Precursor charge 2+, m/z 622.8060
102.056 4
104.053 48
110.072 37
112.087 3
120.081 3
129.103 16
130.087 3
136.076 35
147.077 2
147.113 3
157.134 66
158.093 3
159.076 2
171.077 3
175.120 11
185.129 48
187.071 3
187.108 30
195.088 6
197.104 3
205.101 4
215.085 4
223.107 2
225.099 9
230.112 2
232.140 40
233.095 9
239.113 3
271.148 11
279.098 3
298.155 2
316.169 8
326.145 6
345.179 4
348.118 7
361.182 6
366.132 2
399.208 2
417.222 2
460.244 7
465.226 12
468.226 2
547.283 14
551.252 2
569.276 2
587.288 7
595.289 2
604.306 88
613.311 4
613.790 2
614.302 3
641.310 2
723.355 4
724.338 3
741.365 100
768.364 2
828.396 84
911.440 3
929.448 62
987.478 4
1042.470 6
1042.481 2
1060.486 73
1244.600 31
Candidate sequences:
1. ALMTSHGSVEGR (confidence 99%)
Calculated mass: 1243.5979 Da | Precursor error: -0.4 ppm | Explained intensity: 87% | Bonds covered: 10 of 11 | Protein match: Protein ECT2 (ECT2, Q9H8V3) | Measured neutral mass: 1243.597 Da | Stretches of unproven order: S8-V9
Fragment assignments:
y1	175.120
y2	232.140
y3	361.182
y5	547.283
y6	604.306
y7	741.365
y8	828.396
y9	929.448
y9++	465.226
y10	1060.486
y11++	587.288
b2	185.129
b3	316.169
b6	641.310
y1-NH3	158.093
y7-H2O	723.355
y7-NH3	724.338
y9-H2O	911.440
y10-H2O	1042.470
b3-H2O	298.155
b4-H2O	399.208
a2	157.134
a6	613.311
prec	1244.600
internal EG-CO	159.076
internal EG	187.071
internal SV	187.108
internal HG	195.088
internal SH-CO	197.104
internal MT-CO	205.101
internal MT-H2O	215.085
internal SH	225.099
internal MT	233.095
internal TSH	326.145
Imm-E	102.056
Imm-M	104.053
Imm-H	110.072
Imm-R-NH3	112.087

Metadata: Sample source (organism): Homo sapiens. Affinity-based chemoproteomics was used to find protein targets of the G9a/GLP inhibitor UNC0638 and its inactive control UNC0737. A biotinylated UNC0638 analogue on streptavidin beads enriched binders from MCF7 or PBMC lysates pre-incubated with DMSO, UNC0638 or UNC0737 as competitors. Peptides were produced with trypsin as the protease. These spectra were measured on Q Exactive. Note that fragments of known charge are reported as if singly charged.